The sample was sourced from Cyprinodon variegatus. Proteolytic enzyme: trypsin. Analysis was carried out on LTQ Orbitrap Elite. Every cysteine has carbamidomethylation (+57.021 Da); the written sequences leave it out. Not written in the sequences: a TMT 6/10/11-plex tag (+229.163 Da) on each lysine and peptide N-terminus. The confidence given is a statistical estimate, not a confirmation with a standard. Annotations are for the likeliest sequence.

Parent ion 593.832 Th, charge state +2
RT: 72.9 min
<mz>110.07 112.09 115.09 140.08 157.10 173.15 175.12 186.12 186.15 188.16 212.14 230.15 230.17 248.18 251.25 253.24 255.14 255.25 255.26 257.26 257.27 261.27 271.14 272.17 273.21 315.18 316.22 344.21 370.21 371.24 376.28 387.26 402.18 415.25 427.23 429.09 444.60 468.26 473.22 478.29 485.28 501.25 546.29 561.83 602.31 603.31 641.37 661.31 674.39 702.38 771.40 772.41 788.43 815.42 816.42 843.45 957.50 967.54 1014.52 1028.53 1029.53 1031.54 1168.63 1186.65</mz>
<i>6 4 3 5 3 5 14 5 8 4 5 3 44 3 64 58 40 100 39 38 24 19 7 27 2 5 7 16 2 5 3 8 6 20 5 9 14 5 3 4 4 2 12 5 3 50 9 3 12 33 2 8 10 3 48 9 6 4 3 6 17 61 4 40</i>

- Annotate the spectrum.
  175.12 is y1, 272.17 is y2, 371.24 is y3, 485.28 is y4, 641.37 is y6, 772.41 is y7, 843.45 is y8, 344.21 is b1, 415.25 is b2, 546.29 is b3, 603.31 is b4, 702.38 is b5, 816.42 is b6, 255.14 is y2-NH3, 468.26 is y4-NH3, 316.22 is a1, 387.26 is a2, 674.39 is a5, 788.43 is a6, 1186.65 is precursor, 271.14 is int. GVN, 370.21 is int. GVNV, 402.18 is int. MGVN, 112.09 is immonium R-NH3, 230.17 is tag ion

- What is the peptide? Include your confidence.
  NAMGVNVPR
Confidence in the match: 99%

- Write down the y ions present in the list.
  y1, y2, y3, y4, y6, y7 and y8.

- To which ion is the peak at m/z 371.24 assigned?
  The peak at m/z 371.24 is assigned to y3, which represents the last 3 residues (VPR), charge 1+.

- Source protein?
  UTP--glucose-1-phosphate uridylyltransferase (A0A3Q2D5E9), residues 377 to 385 (not unique: other genes encoding it, 1).